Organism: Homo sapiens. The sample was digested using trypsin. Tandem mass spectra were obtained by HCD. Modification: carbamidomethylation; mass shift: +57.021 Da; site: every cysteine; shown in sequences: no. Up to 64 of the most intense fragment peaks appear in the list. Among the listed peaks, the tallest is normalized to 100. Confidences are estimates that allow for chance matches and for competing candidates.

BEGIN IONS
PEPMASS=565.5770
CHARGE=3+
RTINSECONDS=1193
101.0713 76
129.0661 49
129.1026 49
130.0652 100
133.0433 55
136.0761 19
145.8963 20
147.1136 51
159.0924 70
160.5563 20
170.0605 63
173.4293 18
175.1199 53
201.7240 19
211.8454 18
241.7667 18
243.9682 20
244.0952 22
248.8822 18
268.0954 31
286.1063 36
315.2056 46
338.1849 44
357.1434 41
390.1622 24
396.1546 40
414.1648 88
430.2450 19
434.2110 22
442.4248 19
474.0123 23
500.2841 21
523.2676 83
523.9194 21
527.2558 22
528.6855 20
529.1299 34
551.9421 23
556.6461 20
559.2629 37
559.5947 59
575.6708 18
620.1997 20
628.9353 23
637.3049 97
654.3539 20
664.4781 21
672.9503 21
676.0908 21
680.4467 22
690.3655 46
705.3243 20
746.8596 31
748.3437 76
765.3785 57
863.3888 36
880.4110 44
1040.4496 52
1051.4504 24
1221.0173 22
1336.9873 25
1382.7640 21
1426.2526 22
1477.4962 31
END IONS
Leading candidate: (ac)-NEAGLQCDQNGQYR
ID confidence: 99%
PTMs: acetylation on the N-terminus | Monoisotopic mass: 1693.7114 Da | Precursor mass error: -1.3 ppm | Matched intensity: 44% | Source protein: Thyroglobulin (TG, P01266) | Location: 1517-1530 | Order not fixed by the main ion series: N1-E2, G11-Q12
Fragment assignments:
637.3049 → y5
414.1648 → b4
523.2676 → y4
101.0713 → Imm-Q
748.3437 → y6-NH3
765.3785 → y6
133.0433 → Imm-C(cam)
175.1199 → y1
1040.4496 → y8
129.0661 → a1
880.4110 → y7
338.1849 → y2
357.1434 → b3
396.1546 → b4-H2O
286.1063 → b2
863.3888 → y7-NH3
268.0954 → b2-H2O
527.2558 → b5
705.3243 → y12^2+
136.0761 → Imm-Y